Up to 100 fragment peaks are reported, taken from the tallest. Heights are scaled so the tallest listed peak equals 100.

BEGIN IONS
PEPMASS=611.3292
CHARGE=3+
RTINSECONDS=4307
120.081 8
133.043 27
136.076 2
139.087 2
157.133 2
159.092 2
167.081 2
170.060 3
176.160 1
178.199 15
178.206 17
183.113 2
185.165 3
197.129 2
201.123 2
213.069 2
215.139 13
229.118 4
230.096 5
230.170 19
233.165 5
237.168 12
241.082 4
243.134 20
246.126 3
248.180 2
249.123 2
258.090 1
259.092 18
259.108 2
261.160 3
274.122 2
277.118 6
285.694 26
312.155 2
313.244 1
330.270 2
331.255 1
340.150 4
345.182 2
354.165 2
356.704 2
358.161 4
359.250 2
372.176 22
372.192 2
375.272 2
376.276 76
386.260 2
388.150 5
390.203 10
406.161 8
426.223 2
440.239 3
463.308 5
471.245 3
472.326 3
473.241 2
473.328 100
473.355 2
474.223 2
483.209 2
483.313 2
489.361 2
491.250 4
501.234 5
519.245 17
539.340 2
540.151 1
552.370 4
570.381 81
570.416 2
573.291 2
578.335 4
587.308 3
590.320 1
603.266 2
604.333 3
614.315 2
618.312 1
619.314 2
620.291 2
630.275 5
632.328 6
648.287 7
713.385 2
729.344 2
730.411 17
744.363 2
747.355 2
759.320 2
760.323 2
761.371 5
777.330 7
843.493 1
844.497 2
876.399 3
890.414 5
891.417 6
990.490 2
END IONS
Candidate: IEEFLEEVLC[Carbamidomethyl]PPK[TMT6plex] (99%)
Molecular formula: C81[13C]4H135N16[15N]O25S
Monoisotopic mass: 1830.9640 Da
Precursor mass error: +1.0 ppm
Matched intensity: 78%
Protein match: Chloride intracellular channel protein 4 (Clic4, Q9QYB1)
Taxon: Mus musculus
Marked peaks: 120.081 is imm F | 133.043 is imm C(cam) | 201.123 is int. EV-CO | 215.139 is a2 | 229.118 is int. EV | 230.096 is int. C[Carbamidomethyl]P-CO | 230.170 is cleaved tag | 233.165 is int. FL-CO | 237.168 is y2^2 | 241.082 is int. EE-H2O | 243.134 is b2 | 246.126 is int. LC[Carbamidomethyl]-CO | 249.123 is int. EF-CO | 258.090 is int. C[Carbamidomethyl]P | 259.092 is int. EE | 259.108 is int. EF-H2O | 261.160 is int. FL | 274.122 is int. LC[Carbamidomethyl] | 277.118 is int. EF | 285.694 is y3^2 | 340.150 is int. EEV-H2O | 354.165 is b3-H2O | 358.161 is int. EEV | 359.250 is y1-NH3 | 372.176 is b3 | 372.192 is int. EFL-H2O | 376.276 is y1 | 388.150 is int. EEF-H2O | 390.203 is int. EFL | 406.161 is int. EEF | 471.245 is int. LEEV | 473.328 is y2 | 491.250 is a4 | 501.234 is b4-H2O | 519.245 is b4 | 552.370 is y3-H2O | 570.381 is y3 | 604.333 is a5 | 614.315 is b5-H2O | 632.328 is b5 | 713.385 is y4-NH3 | 730.411 is y4 | 761.371 is b6 | 843.493 is y5 | 890.414 is b7

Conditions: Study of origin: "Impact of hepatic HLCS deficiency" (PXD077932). The sample was obtained from Mus musculus. Sample conditions: run type: fraction series; material: liver; genotype: Hlcs floxed; time: 24 h fasted; tmt mix: eGFP-injected control and iCre-injected Hlcs liver knockout; fraction: 13. Protease used: trypsin. MS/MS on Orbitrap Fusion Lumos, fragmentation by HCD.